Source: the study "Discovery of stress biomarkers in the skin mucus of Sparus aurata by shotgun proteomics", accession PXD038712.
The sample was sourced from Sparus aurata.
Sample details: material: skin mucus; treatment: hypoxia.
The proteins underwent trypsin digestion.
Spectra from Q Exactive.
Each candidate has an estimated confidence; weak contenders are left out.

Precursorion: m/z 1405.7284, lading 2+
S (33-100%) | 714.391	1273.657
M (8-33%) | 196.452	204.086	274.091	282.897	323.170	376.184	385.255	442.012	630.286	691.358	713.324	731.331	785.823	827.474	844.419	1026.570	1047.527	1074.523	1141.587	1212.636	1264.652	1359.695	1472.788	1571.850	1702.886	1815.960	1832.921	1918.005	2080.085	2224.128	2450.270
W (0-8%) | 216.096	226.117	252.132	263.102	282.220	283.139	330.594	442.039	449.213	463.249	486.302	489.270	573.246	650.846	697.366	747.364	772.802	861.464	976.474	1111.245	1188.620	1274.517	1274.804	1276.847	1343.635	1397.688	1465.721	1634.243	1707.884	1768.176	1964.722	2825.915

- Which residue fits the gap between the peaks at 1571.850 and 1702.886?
  The peaks are 131.036 apart, matching methionine (M) with residue mass 131.040.

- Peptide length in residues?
  The peptide is 26 residues long.

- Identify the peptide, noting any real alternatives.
  YTPPGAGSYTIMVLFADQAIPMTPIR
Estimated probability: 0.90

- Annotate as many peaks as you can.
  216.096 is AGS internal; 226.117 is PGA internal; 252.132 is PPG internal; 283.139 is PGAG internal; 323.170 is PPGA internal; 385.255 is y3+; 486.302 is y4+; 697.366 is y6-NH3+; 713.324 is b8-H2O+; 714.391 is y6+; 731.331 is b8+; 827.474 is y7+; 1026.570 is y9+; 1141.587 is y10+; 1212.636 is y11+; 1264.652 is y24-H2O++; 1273.657 is y24++; 1359.695 is y12+; 1472.788 is y13+; 1571.850 is y14+; 1702.886 is y15+; 1815.960 is y16+; 2080.085 is y18+; 2224.128 is y20+

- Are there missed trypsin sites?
  No missed sites.